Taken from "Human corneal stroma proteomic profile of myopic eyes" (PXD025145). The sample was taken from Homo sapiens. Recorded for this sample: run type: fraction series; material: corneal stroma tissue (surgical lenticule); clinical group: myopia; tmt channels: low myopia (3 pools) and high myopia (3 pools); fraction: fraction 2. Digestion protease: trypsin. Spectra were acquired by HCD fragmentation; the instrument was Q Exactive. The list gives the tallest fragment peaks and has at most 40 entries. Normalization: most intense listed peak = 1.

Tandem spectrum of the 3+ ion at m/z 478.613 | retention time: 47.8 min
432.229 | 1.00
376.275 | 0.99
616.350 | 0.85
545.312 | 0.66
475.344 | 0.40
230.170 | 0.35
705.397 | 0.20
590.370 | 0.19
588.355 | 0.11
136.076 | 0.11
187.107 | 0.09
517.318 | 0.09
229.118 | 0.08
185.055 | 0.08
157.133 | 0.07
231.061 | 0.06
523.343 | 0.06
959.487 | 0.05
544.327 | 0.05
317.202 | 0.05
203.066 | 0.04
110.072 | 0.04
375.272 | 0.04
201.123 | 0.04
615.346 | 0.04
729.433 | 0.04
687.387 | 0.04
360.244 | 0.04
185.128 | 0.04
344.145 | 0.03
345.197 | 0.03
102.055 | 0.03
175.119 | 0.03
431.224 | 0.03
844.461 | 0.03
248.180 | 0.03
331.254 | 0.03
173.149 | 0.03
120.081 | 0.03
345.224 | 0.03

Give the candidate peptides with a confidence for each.
[+229.1629]-SDIAIDDVK[+229.1629] 99%

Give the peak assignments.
{"157.13": "internal IA-CO", "185.13": "internal IA", "201.12": "internal DI-CO", "203.07": "internal DD-CO", "229.12": "internal DI", "230.17": "tag ion", "231.06": "internal DD", "317.20": "b1", "344.15": "internal IDD", "376.28": "y1", "432.23": "b2", "475.34": "y2", "517.32": "a3", "545.31": "b3", "588.36": "a4", "590.37": "y3", "616.35": "b4", "687.39": "y4-H2O", "705.40": "y4", "729.43": "b5", "844.46": "b6", "959.49": "b7"}